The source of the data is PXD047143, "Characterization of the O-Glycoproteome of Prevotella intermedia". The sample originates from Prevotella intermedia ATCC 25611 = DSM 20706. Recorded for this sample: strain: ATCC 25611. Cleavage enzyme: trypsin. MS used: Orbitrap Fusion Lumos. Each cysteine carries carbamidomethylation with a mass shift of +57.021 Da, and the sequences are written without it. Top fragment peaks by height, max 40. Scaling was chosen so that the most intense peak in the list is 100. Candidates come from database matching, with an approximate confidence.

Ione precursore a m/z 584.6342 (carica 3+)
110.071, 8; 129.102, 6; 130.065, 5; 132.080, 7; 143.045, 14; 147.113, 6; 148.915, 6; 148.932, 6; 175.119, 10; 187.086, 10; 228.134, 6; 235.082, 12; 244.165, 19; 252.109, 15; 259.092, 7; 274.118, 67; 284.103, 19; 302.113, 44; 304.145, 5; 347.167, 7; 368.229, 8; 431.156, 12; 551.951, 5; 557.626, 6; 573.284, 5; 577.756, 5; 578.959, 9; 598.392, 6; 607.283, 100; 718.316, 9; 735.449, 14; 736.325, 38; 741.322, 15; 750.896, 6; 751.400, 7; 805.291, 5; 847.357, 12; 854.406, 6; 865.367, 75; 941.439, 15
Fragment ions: 110.07 [immonium H] | 129.10 [y1-H2O] | 147.11 [y1] | 235.08 [b2-NH3] | 244.17 [y2] | 252.11 [b2] | 368.23 [y6(2+)] | 577.76 [b9(2+)] | 578.96 [prec-NH3(3+)] | 598.39 [y5] | 735.45 [y6] | 750.90 [y12(2+)] | 751.40 [y12(2+)+i] | 805.29 [b6]
Peptide: NHYNEM[Oxidation]LVHLLQPK (90%)
Formula: C78H122N22O22S; Calculated mass: 1750.8825 Da; Precursor error: -1.0 ppm; Share of listed intensity explained: 20%; Backbone bonds with an ion: 6 of 13; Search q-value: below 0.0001; Measured neutral mass: 1750.881 Da; Order not shown by the fragments: N1-H2, Y3-M6, L7-V8, L10-Q12
Likely interfering peptide: DWEEPYGDR (2+), giving 175.12 [y1] | 302.11 [b2] | 347.17 [y3] | 431.16 [b3] | 607.28 [y5] | 736.33 [y6] | 865.37 [y7]